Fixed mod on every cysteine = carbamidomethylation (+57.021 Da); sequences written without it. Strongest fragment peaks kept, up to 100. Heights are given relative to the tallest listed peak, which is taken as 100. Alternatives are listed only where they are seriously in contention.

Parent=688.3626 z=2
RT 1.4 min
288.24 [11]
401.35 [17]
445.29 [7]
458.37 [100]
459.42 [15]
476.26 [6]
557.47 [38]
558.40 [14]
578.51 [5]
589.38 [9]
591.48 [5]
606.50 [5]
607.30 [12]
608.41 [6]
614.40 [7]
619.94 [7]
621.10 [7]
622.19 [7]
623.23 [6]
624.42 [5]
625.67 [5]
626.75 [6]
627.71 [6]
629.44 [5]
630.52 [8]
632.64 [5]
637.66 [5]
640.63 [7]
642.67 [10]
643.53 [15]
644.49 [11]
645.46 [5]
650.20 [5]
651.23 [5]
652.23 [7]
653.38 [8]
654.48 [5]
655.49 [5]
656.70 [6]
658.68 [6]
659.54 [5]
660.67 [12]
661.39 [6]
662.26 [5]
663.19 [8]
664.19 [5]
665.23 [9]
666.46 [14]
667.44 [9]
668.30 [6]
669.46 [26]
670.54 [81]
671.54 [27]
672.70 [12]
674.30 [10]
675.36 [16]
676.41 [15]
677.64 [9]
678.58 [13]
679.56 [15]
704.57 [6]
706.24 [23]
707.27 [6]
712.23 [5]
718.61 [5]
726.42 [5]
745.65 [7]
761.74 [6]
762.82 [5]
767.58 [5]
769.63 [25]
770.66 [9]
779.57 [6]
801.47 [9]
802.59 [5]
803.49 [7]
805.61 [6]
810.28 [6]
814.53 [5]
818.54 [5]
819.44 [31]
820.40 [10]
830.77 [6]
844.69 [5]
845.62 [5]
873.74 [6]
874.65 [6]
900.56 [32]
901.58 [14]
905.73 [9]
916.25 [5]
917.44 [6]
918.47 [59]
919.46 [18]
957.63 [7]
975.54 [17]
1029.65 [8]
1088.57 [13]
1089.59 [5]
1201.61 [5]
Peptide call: DSGSEMVLVGLLR (confidence 99%)
Modifications: none | Elemental formula: C58H102N16O20S | Calculated monoisotopic mass: 1374.7177 Da | Mass error: -5.1 ppm | Bond coverage: 9 of 12 | Residues whose order the peaks leave open: D1-S4
Assigned peaks: {"y4": 458.37, "y6": 670.54, "b9": 918.47, "y5": 557.47, "y8": 900.56, "b8": 819.44, "y6 13C": 671.54, "y7": 769.63, "b7": 706.24, "b9 13C": 919.46, "y3": 401.35, "b10": 975.54, "parent-H2O^2+": 679.56, "y4 13C": 459.42, "y8 13C": 901.58, "y5 13C": 558.40, "b11": 1088.57, "b6": 607.30, "y2": 288.24, "b8 13C": 820.40, "b8-H2O": 801.47, "y7 13C": 770.66, "y9": 1029.65, "b5": 476.26, "b6 13C": 608.41, "b7 13C": 707.27, "b12": 1201.61, "b11 13C": 1089.59, "b8-H2O 13C": 802.59}

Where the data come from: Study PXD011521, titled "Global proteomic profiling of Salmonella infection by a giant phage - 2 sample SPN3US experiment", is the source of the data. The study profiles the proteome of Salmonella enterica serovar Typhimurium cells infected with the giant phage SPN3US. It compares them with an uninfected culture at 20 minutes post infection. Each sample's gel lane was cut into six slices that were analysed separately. Digestion enzyme: trypsin. The experiment used LTQ Orbitrap Velos as its mass spectrometer. Fragment masses are of low resolution, good to about 0.5 m/z.